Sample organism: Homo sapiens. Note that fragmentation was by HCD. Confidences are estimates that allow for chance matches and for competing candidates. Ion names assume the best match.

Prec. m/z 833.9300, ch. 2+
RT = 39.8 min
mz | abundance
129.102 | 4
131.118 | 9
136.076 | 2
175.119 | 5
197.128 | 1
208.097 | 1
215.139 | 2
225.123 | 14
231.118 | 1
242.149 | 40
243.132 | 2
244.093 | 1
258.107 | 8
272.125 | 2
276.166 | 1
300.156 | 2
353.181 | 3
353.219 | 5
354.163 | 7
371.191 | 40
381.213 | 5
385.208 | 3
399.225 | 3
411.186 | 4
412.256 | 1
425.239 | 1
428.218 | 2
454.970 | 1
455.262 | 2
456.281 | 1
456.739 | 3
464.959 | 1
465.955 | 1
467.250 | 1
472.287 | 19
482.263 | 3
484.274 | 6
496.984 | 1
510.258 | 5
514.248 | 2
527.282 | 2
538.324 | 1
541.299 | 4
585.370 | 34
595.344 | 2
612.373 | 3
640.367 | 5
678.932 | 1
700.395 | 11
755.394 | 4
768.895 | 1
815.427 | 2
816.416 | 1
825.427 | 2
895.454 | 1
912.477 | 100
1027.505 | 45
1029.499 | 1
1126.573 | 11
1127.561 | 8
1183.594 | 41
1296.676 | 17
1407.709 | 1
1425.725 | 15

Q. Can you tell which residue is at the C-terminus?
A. Arginine, symbol R.

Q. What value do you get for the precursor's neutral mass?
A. That works out to 1665.845 Da: (m/z − 1.00728) × 2.

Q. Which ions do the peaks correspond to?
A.
- 175.119: y1
- 276.166: y2
- 472.287: y4
- 585.370: y5
- 700.395: y6
- 815.427: y7
- 912.477: y8
- 456.739: y8^2
- 1027.505: y9
- 1126.573: y10
- 1183.594: y11
- 1296.676: y12
- 1425.725: y13
- 242.149: b2
- 371.191: b3
- 484.274: b4
- 541.299: b5
- 640.367: b6
- 755.394: b7
- 455.262: y4-NH3
- 895.454: y8-NH3
- 1407.709: y13-H2O
- 225.123: b2-NH3
- 353.181: b3-H2O
- 354.163: b3-NH3
- 467.250: b4-NH3
- 456.281: a4
- 612.373: a6
- 825.427: parent-NH3^2
- 197.128: int. PV
- 215.139: int. EL-CO
- 243.132: int. EL
- 258.107: int. QE
- 272.125: int. GVD
- 300.156: int. ELG
- 385.208: int. LGVD
- 399.225: int. ELGV
- 425.239: int. DLPV

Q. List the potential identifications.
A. LQELGVDPDDLPVTR (strong, 90%)

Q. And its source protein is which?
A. KICSTOR complex protein ITFG2 (ITFG2, Q969R8), residues 408 to 422.

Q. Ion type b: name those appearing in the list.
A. b2, b3, b4, b5, b6 and b7.

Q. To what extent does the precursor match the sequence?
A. Computed m/z 833.9360, giving -7.1 ppm error.

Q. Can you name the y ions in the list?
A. y1, y2, y4, y5, y6, y7, y8, y9, y10, y11, y12 and y13.